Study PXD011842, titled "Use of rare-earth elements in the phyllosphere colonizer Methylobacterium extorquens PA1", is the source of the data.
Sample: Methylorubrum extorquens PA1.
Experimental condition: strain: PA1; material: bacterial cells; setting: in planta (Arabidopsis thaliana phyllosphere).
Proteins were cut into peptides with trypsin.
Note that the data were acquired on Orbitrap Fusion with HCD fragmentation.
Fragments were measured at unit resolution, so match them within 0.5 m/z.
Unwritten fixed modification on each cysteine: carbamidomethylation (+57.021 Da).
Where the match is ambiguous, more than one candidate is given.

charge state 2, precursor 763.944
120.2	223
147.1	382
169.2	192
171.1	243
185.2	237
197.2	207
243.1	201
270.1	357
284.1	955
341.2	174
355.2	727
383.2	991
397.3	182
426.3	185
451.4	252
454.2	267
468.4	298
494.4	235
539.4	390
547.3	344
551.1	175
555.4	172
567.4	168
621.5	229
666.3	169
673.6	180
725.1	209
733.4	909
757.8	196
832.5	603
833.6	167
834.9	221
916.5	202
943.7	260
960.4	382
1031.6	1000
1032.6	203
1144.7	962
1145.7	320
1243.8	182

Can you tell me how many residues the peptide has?
Peptide length = 15 residues.

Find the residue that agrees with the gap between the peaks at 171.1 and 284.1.
gap=113.0; residue=leucine or isoleucine (L/I); residue mass=113.1

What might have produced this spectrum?
LGLVLAQVGETADIK - almost certain

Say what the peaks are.
y1: 147.1
b2: 171.1
y2-NH3: 243.1
b3: 284.1
b4: 383.2
a5: 468.4
a6: 539.4
y5: 547.3
b6: 567.4
y7: 733.4
y8: 832.5
y9: 960.4
y10: 1031.6
y10 iso1: 1032.6
y11: 1144.7
y11 iso1: 1145.7
y12: 1243.8

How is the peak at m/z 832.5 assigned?
The ion at m/z 832.5 is y8, corresponding to the last 8 residues (VGETADIK), charge 1+.

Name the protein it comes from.
Trigger factor (tig, A9W5F4), residues 363 to 377.

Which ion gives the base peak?
m/z 1031.6 is labelled y10, which refers to the last 10 residues (AQVGETADIK), charge 1+.